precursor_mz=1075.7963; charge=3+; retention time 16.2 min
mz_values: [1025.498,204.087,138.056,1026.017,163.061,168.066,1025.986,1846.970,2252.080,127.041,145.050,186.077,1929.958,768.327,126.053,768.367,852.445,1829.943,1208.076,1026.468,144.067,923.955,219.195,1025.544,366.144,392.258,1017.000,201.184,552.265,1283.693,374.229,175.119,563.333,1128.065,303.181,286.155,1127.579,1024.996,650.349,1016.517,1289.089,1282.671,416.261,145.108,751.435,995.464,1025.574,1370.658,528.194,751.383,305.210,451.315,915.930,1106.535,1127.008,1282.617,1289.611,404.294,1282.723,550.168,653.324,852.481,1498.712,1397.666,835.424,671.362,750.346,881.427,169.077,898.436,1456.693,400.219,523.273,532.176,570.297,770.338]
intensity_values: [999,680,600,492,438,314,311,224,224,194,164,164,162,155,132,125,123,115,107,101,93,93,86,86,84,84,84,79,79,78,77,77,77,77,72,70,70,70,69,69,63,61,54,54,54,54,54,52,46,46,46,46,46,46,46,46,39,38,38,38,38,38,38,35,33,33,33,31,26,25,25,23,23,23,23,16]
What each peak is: 175.119 is y1, 303.181 is y2, 416.261 is y3, 563.333 is y4, 650.349 is y5, 852.445 is y7, 552.265 is b2, 653.324 is b3, 881.427 is b5, 995.464 is b6, 286.155 is y2-NH3, 835.424 is y7-NH3, 750.346 is b4-H2O, 138.056 is ox HexNAc fragment, 144.067 is ox HexNAc fragment, 168.066 is ox HexNAc-2H2O, 186.077 is ox HexNAc-H2O, 204.087 is ox HexNAc, 366.144 is ox HexHexNAc, 528.194 is ox Hex2HexNAc, 923.955 is Y0 2+, 1025.498 is Y1 2+, 1208.076 is Y3 2+, 1289.089 is Y4 2+, 305.210 is whole tag
Best hit: (+304.21)-SC(+57.02)TDLNTTSFIQR carrying about 1378 Da of N-glycan of unsettled composition (90%)
Observed mass: 3224.367 Da

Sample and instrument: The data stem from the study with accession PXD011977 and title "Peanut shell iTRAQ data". Taxon: Arachis hypogaea. Recorded for this sample: run type: fraction series; material: shell; extract: high-pH reversed-phase peptide fraction; itraq channels: mixed treatment conditions. Digest: trypsin. Data were collected on TripleTOF 5600.